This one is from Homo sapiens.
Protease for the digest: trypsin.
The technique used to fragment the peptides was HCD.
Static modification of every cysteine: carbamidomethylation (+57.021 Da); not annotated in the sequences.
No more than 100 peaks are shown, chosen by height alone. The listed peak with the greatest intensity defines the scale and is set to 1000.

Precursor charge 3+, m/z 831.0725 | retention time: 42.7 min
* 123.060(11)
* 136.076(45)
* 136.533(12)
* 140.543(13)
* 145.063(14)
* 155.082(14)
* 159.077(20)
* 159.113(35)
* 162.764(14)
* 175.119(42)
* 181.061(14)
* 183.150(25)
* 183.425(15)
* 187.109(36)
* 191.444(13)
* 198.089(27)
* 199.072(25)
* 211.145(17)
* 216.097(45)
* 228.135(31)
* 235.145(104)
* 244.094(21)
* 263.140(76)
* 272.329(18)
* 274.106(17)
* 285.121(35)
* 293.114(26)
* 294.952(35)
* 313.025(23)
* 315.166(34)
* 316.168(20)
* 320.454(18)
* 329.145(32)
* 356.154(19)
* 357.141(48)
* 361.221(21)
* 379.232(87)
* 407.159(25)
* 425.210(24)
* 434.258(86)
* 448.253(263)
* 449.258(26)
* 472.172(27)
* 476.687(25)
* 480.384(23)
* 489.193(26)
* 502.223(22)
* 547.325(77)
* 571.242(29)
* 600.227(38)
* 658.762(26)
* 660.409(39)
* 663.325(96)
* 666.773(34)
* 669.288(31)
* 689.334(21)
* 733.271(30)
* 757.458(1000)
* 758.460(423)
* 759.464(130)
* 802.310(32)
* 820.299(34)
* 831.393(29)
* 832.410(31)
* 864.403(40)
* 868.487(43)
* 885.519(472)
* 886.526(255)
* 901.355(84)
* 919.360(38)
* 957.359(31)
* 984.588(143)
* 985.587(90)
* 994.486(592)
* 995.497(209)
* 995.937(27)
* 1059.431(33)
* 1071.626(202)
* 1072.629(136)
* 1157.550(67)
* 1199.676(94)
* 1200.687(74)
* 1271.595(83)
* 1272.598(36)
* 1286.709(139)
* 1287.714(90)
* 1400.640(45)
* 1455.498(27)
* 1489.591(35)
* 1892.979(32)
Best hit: ESSADGADSVSAQSGASVQPLVSSVR
Certainty: very strong, 99%
Alternative assignments: none
Monoisotopic mass: 2490.1834 Da | Precursor mass error: +4.9 ppm | Intensity explained: 67% | From protein: E3 ubiquitin-protein ligase RNF146 (RNF146, Q9NTX7) | Residues: 195-220 | Organism: Homo sapiens
Explained peaks:
145.06 internal SG
159.08 internal SA
159.11 internal SV-CO
175.12 y1
183.15 internal PL-CO
187.11 internal SV
198.09 internal QS-H2O
199.07 b2-H2O
211.15 internal PL
216.10 internal QS
228.14 internal VQ
244.09 internal ADG
274.11 internal SAD
315.17 internal SVQ
357.14 b4-H2O
361.22 y3
379.23 y7(2+)
434.26 y8-H2O(2+)
448.25 y4
449.26 y4 M+1
472.17 b5-H2O
547.33 y5
600.23 b7-H2O
660.41 y6
733.27 b8
757.46 y7
758.46 y7 M+1
759.46 y7 M+2
820.30 b9
868.49 y8-NH3
885.52 y8
886.53 y8 M+1
901.36 b10-H2O
919.36 b10
984.59 y9
985.59 y9 M+1
1059.43 b12-H2O
1071.63 y10
1072.63 y10 M+1
1199.68 y12
1200.69 y12 M+1
1286.71 y13
1287.71 y13 M+1